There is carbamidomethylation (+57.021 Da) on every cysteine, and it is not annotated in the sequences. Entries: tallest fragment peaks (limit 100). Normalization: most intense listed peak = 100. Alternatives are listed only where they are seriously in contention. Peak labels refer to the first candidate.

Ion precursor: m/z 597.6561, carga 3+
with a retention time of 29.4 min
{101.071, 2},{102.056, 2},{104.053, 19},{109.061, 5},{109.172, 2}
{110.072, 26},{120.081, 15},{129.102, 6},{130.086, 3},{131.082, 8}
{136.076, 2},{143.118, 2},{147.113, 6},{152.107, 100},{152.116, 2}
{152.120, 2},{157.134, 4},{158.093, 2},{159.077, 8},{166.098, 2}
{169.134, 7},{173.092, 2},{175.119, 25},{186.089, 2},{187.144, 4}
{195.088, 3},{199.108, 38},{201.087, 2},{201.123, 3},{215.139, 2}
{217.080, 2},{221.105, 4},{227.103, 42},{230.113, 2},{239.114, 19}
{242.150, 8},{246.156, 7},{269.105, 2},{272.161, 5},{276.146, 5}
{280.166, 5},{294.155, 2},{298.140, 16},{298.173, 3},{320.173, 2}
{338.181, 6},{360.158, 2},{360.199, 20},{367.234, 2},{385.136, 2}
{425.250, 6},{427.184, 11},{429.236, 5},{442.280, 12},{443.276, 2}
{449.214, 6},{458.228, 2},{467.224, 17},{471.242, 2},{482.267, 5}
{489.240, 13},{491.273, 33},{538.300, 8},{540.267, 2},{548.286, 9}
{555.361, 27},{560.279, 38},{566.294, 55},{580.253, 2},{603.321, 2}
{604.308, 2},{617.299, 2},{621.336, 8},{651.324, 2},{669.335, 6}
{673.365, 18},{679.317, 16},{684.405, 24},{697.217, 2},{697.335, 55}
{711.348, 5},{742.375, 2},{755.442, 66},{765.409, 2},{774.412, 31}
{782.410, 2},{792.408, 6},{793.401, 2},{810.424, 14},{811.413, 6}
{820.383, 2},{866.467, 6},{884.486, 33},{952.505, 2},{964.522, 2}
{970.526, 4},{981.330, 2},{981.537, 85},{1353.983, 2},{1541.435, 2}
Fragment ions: {"y1 +R": 175.119, "y2 +A": 246.156, "y3 +K[Crotonyl]": 442.280, "y4 +I": 555.361, "y5 +E": 684.405, "y6 +A": 755.442, "y7 +E": 884.486, "y8 +P": 981.537, "y8(2+)": 491.273, "b2 +HT": 239.114, "b3 +V": 338.181, "b4 +E": 467.224, "b5 +V": 566.294, "b6 +M": 697.335, "b7 +I": 810.424, "y1-17": 158.093, "y3-17": 425.250, "y7-18": 866.467, "y8-18(2+)": 482.267, "b2-18": 221.105, "b3-18": 320.173, "b4-18": 449.214, "b5-18": 548.286, "b6-18": 679.317, "b7-18": 792.408, "a5": 538.300, "a6": 669.335, "EA-28 internal": 173.092, "PE-28 internal": 199.108, "EA internal": 201.087, "TV internal": 201.123, "PE internal": 227.103, "PEA internal": 298.140, "EVM internal": 360.158, "PEAE internal": 427.184, "TVEV internal": 429.236, "PEAEI internal": 540.267, "immonium E": 102.056, "immonium M": 104.053, "immonium H": 110.072}
Call: HTVEVMIPEAEIK[Crotonyl]AR
Confidence: near certain, 99%
Close rivals: nothing close
Cleavages seen: 13 of 14 | Protein: Hypoxanthine phosphoribosyltransferase (hpt, P0A9M2) | Position in protein: 3-17 | Precursor neutral mass: 1789.946 Da | Order taken from the database: H1-T2

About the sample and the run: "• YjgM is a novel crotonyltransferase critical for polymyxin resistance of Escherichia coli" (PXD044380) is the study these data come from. The sample derives from Escherichia coli. Whole-cell protein digested with trypsin; crotonyl-lysine peptides enriched with anti-crotonyl resin; nanoLC on a 15 cm C18 column with a 40 min gradient; NSI Q Exactive Plus MS/MS. Recorded for this sample: material: whole-cell protein; genotype: wild type; extract: crotonyl-lysine peptide enrichment. Peptides were generated by digestion with trypsin. Fragmentation was done with HCD.